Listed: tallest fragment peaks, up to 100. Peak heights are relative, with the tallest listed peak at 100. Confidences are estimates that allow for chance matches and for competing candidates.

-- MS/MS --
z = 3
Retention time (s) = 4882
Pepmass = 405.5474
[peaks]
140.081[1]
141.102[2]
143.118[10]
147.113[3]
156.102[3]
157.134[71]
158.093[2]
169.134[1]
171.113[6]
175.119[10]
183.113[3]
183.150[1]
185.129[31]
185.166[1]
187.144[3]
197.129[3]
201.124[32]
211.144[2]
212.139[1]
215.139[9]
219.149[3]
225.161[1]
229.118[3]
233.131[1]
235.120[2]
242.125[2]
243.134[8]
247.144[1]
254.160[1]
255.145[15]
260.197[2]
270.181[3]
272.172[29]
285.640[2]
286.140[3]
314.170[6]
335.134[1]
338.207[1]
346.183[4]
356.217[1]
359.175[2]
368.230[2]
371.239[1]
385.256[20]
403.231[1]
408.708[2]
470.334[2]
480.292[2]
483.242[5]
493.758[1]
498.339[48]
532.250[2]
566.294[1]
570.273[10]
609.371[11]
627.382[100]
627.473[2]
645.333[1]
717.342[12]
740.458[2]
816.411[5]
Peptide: DLGIVFSHGNR
Confidence in the match: 0.99
Other contenders: -
Modified residues: none | Calculated mass: 1213.6204 Da | Intensity explained: 18% | Measured neutral mass: 1213.620 Da | Order not shown by the fragments: D1-L2, G9-N10
Annotation:
158.093	y1-NH3
175.119	y1
201.124	a2
229.118	b2
242.125	y4++
285.640	y5++
286.140	b3
346.183	y3
359.175	y6++
408.708	y7++
483.242	y4
493.758	y9++
570.273	y5
717.342	y6
816.411	y7

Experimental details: Taxonomy: Rattus norvegicus. Digestion: trypsin. The mass spectrometer used was Q Exactive, with HCD as the fragmentation method.